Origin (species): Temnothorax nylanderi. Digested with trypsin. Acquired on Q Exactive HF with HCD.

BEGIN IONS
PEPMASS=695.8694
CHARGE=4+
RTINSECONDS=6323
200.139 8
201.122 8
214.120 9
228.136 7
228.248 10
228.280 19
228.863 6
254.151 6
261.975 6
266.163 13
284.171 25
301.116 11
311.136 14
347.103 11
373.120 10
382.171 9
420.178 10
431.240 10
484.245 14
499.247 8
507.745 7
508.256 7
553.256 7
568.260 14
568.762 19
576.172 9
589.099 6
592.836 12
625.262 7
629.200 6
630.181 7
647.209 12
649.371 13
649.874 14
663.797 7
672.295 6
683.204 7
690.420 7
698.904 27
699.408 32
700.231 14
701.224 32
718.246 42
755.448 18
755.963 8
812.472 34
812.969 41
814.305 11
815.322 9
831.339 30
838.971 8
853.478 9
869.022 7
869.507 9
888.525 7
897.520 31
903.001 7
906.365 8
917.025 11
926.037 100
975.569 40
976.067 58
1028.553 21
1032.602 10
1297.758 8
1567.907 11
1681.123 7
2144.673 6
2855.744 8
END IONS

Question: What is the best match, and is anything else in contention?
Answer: NGEC[Carbamidomethyl]DAAIVGGLNLVLRPATSLQFHK (firm)

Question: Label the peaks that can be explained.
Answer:
y2+ 284.17
y3+ 431.24
y9+ 1028.55
y10++ 592.84
y11+ 1297.76
y11++ 649.37
y12++ 698.90
y13++ 755.45
y14++ 812.47
y15++ 869.02
y16++ 897.52
y17++ 926.04
y18++ 975.57
b3+ 301.12
b5+ 576.17
b6+ 647.21
b7+ 718.25
b8+ 831.34
y2-H2O+ 266.16
y16-H2O++ 888.53
y17-H2O++ 917.03
b6-H2O+ 629.20
b6-NH3+ 630.18
b7-H2O+ 700.23
b7-NH3+ 701.22
b8-NH3+ 814.31
internal LN-CO 200.14
internal SL 201.12
internal VGG 214.12
internal LN 228.14
internal GEC[Carbamidomethyl] 347.10
y11++ iso1 649.87
y12++ iso1 699.41
y14++ iso1 812.97
y18++ iso1 976.07

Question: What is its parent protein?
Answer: Fatty acid synthase (LOC112456262, A0A6J1PYK4, Temnothorax curvispinosus), residues 203 to 228; number of other genes with the same peptide: 1.

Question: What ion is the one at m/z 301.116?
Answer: The signal at m/z 301.116 is annotated b3+: the first 3 residues (NGE), charge 1+.